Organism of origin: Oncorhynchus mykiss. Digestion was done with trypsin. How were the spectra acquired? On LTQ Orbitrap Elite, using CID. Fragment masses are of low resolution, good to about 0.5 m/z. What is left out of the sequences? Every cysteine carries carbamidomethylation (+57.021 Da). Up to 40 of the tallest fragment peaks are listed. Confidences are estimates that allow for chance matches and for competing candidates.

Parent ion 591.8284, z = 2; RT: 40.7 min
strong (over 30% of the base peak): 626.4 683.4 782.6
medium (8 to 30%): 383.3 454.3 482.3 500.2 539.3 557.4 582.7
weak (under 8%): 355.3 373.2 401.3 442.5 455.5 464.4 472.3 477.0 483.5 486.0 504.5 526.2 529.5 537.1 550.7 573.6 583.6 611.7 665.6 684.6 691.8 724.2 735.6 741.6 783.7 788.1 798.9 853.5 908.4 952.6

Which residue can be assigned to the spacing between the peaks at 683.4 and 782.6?
Spacing 99.2 -> valine (V), residue mass 99.1.

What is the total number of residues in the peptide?
12 amino acid residues.

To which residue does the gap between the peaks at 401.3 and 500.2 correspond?
The match is valine (V): gap 98.9, residue mass 99.1.

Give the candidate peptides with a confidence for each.
ETGLVGPSPAVR [0.99]

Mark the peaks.
a4 373.2; b4-H2O 383.3; b4 401.3; y4 442.5; a5 472.3; y10^2 477.0; b5-H2O 482.3; b5-H2O M+1 483.5; b5 500.2; b6-H2O 539.3; b6 557.4; p-H2O^2 582.7; y6 626.4; y7 683.4; y7 M+1 684.6; y8 782.6; y8 M+1 783.7; y10 952.6

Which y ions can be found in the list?
y4, y6, y7, y8 and y10.

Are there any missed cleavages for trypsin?
Zero.

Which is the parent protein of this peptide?
Vitellogenin (vtg1, Q92093), residues 1265 to 1276 (not unique: other genes encoding it, 42).

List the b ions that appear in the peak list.
b4, b5 and b6.